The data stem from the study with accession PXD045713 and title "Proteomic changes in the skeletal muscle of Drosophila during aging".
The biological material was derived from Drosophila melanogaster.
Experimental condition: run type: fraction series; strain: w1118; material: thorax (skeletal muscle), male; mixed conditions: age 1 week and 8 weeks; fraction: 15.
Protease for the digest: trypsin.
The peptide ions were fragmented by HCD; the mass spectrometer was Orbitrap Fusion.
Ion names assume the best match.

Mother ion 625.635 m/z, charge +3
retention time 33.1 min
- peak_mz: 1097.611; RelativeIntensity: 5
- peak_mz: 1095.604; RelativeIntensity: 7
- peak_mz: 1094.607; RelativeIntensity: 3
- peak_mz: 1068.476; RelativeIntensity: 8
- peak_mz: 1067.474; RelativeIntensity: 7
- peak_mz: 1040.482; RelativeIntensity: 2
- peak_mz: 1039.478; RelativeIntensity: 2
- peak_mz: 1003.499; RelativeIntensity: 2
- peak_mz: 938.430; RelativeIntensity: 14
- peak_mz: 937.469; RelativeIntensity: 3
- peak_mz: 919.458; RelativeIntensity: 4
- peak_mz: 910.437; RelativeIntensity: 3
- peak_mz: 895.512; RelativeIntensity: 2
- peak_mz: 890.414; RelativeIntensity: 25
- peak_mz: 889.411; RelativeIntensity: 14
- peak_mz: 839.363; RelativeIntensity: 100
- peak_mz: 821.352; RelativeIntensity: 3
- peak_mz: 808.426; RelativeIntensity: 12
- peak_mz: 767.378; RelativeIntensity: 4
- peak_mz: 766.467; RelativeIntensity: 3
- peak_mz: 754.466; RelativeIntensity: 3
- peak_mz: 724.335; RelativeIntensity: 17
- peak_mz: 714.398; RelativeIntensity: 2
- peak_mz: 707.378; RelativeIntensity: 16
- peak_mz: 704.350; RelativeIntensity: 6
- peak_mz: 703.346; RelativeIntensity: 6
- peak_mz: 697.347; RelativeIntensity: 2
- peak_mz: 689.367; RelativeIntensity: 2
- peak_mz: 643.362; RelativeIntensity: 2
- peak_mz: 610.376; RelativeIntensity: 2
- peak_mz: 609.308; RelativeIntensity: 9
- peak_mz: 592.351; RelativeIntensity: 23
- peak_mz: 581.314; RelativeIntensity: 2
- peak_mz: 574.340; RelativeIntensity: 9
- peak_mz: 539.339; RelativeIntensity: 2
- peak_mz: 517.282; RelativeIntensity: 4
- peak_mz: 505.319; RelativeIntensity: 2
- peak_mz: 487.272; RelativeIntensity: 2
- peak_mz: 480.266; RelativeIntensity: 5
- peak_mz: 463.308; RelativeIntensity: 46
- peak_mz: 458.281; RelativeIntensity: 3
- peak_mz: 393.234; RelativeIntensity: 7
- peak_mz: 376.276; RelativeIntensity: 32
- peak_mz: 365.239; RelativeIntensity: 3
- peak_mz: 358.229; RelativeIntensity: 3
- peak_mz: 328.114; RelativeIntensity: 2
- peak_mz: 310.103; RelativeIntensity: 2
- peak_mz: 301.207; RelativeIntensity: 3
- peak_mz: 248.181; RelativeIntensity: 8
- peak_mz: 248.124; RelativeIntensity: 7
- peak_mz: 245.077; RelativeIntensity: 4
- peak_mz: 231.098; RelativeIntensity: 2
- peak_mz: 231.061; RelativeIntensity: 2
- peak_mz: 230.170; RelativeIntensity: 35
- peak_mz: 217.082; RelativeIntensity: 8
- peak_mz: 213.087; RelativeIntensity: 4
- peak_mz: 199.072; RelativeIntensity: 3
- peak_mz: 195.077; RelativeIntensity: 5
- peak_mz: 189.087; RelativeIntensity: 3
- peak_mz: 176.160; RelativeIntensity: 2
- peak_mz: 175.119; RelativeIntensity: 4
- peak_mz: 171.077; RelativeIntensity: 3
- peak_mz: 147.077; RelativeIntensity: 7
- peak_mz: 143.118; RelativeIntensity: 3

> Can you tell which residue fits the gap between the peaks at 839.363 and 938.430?
Subtraction gives 99.067, which matches the residue mass of valine (V) (99.068).

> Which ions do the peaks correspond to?
376.276  y1 +K[TMT6plex]
463.308  y2 +S
592.351  y3 +E
707.378  y4 +D
808.426  y5 +T
937.469  y6 +E
393.234  b1 +[TMT6plex]-Y
480.266  b2 +S
609.308  b3 +E
724.335  b4 +D
839.363  b5 +D
938.430  b6 +V
1067.474  b7 +E
574.340  y3-H2O
689.367  y4-H2O
919.458  y6-H2O
821.352  b5-H2O
365.239  a1
581.314  a3
910.437  a6
1039.478  a7
189.087  SE-CO internal
199.072  SE-H2O internal
213.087  ET-H2O internal
217.082  SE internal
231.061  DD internal
231.098  ET internal
245.077  ED internal
230.170  whole tag
1040.482  a7 isotope
1068.476  b7 isotope

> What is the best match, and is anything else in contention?
[TMT6plex]-YSEDDVETDESK[TMT6plex]
Confidence: very strong, 99%
Close rivals: nothing close